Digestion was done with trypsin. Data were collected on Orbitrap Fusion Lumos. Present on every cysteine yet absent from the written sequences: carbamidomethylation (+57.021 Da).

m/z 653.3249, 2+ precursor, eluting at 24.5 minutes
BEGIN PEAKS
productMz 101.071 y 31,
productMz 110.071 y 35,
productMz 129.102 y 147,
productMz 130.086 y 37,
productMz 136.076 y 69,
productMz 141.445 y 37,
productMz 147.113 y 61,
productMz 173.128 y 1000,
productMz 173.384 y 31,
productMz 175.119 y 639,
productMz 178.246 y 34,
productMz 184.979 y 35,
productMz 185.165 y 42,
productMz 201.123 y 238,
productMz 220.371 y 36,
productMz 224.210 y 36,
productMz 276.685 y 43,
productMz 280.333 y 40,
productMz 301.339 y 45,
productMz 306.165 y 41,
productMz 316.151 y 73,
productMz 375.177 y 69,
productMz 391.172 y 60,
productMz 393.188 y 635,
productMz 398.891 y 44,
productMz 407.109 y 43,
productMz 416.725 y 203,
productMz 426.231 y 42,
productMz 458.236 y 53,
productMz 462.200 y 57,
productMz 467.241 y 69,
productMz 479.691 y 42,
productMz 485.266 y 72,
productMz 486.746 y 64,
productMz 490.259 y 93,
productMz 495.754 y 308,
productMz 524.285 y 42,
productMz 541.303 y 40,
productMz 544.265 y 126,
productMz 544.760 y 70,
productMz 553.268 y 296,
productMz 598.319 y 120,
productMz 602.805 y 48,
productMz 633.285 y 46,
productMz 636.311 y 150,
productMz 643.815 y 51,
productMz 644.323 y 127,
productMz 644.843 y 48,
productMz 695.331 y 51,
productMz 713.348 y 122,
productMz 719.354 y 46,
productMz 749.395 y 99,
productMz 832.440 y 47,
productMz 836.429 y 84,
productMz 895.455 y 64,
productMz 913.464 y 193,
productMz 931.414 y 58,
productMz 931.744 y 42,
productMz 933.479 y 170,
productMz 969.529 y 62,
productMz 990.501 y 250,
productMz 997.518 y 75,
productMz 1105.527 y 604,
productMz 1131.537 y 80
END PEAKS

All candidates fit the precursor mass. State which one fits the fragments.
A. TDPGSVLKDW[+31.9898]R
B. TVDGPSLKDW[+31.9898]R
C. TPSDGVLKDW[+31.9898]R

Answer: B (TVDGPSLKDW[+31.9898]R).

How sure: 0.90
Marked peaks: 173.128 = a(2)+, 175.119 = y(1)+, 201.123 = b(2)+, 316.151 = b(3)+, 375.177 = y(2)-H2O+, 393.188 = y(2)+, 458.236 = y(7)-H2O++, 462.200 = KDW[+31.9898] internal, 467.241 = y(7)++, 486.746 = y(8)-H2O++, 495.754 = y(8)++, 544.265 = y(9)-H2O++, 544.760 = y(9)-NH3++, 553.268 = y(9)++, 602.805 = y(10)++, 636.311 = y(4)+, 644.323 = p-H2O++, 749.395 = y(5)+, 836.429 = y(6)+, 895.455 = b(9)-H2O+, 913.464 = b(9)+, 933.479 = y(7)+, 990.501 = y(8)+, 1105.527 = y(9)+, 1131.537 = b(10)+